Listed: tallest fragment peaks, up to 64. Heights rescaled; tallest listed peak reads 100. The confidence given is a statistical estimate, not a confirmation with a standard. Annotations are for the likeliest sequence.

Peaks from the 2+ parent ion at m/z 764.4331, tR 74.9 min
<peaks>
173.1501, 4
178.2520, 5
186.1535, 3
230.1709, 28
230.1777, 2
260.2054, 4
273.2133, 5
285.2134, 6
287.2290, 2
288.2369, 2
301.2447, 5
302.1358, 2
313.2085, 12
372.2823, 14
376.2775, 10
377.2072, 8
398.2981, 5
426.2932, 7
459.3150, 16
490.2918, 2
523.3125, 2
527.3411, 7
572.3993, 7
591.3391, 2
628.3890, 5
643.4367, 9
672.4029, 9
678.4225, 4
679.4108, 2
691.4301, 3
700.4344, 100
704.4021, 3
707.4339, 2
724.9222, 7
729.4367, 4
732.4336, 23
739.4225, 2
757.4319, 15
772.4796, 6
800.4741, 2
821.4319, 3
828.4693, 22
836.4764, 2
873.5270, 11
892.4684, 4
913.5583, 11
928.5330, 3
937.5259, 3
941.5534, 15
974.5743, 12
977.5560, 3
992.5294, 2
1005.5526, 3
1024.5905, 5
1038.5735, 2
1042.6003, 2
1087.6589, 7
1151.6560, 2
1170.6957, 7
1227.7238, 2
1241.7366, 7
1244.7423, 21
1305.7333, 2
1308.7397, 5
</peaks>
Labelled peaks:
376.2775	y1
523.3125	y2
707.4339	y4
836.4764	y5
937.5259	y6
1038.5735	y7
1151.6560	y8
377.2072	b1
490.2918	b2
591.3391	b3
821.4319	b5
892.4684	b6
1005.5526	b7
459.3150	y2-CH4SO
572.3993	y3-CH4SO
643.4367	y4-CH4SO
772.4796	y5-CH4SO
873.5270	y6-CH4SO
974.5743	y7-CH4SO
1087.6589	y8-CH4SO
426.2932	b2-CH4SO
527.3411	b3-CH4SO
628.3890	b4-CH4SO
757.4319	b5-CH4SO
828.4693	b6-CH4SO
941.5534	b7-CH4SO
977.5560	a7
732.4336	prec-CH4SO^2
230.1709	intact tag
What it could be: {"(tmt)-M(ox)ITTEAIM(ox)K(tmt)": "90%"}
Modifications: a TMT 6/10/11-plex tag on the N-terminus, oxidation on M1, oxidation on M8 and a TMT 6/10/11-plex tag on K9
Calculated monoisotopic mass: 1526.8454 Da
Cleavages seen: 8 of 8
Source protein: Carbon monoxide dehydrogenase (Dhaf_2798, B8FXA3)
Position in protein: 370-378
Protein's organism: Desulfitobacterium hafniense
Neutral mass: 1526.852 Da
Residues whose order the peaks leave open: none

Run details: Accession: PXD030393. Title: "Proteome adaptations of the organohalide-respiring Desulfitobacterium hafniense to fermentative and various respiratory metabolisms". Source species: Desulfitobacterium hafniense DCB-2. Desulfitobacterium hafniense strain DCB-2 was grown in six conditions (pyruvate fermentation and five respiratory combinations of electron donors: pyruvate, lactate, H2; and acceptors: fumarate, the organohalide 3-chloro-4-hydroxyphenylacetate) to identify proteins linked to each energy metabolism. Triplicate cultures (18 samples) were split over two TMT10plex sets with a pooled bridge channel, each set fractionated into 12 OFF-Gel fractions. Sample conditions: strain: DCB-2; material: cells; extract: OFF-Gel peptide fraction; fraction: 04. Digestion of the proteins employed trypsin. Measured on Orbitrap Fusion Lumos (HCD).